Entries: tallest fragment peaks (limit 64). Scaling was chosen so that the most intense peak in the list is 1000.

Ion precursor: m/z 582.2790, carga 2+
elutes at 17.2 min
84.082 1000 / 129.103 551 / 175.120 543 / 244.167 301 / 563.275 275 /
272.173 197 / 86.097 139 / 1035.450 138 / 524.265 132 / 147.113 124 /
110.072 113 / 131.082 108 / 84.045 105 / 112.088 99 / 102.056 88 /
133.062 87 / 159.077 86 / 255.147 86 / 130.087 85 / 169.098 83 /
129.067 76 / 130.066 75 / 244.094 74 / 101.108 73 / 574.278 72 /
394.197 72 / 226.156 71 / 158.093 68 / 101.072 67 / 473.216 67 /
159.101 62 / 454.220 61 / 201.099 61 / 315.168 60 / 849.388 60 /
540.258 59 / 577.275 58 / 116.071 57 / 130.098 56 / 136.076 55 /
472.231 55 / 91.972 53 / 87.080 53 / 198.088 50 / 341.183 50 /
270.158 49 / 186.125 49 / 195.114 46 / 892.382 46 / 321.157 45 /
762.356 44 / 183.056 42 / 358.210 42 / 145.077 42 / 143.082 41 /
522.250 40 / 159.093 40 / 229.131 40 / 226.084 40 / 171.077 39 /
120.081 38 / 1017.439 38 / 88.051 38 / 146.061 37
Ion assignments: y1 +R = 175.120; y2 +P = 272.173; y4 +SW(+31.99) = 577.275; y6 +GQ = 762.356; y7 +S = 849.388; y9 +GE = 1035.450; b2 +KG = 186.125; b3 +E = 315.168; b8 = 892.382; y1-NH3 = 158.093; y2-NH3 = 255.147; y3-H2O = 472.231; y3-NH3 = 473.216; y9-H2O = 1017.439; b2-NH3 = 169.098; a1 = 101.108; imm(E-H2O) = 84.045; imm(K-NH3) = 84.082; imm(Q) = 101.072; imm(E) = 102.056; imm(R-NH3) = 112.088; imm(W) = 159.093
Putative IDs:
1. KGESGQSW(+31.99)PR 0.90
PTMs: dioxidation on W8
Matched intensity: 46%
Bond coverage: 7 of 9
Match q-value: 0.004
From protein: Prostaglandin E synthase 3 (PTGES3, Q15185)
Residues: 79-88
Stretches of unproven order: G5-Q6, S7-W8

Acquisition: The sample analysed here came from Homo sapiens. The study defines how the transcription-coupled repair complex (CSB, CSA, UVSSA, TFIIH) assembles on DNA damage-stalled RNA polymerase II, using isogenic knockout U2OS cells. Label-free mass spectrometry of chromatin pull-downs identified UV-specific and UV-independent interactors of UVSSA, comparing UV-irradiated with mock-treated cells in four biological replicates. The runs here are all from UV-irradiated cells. Experimental condition: strain: U2OS Flp-In/T-REx; material: cells, chromatin-enriched fraction; treatment: UV-C irradiation; dose: 20 J/m2; time: 1 h after UV; medium: DMEM with 10% fetal bovine serum. Proteolysis: trypsin. Instrument: Q Exactive, HCD.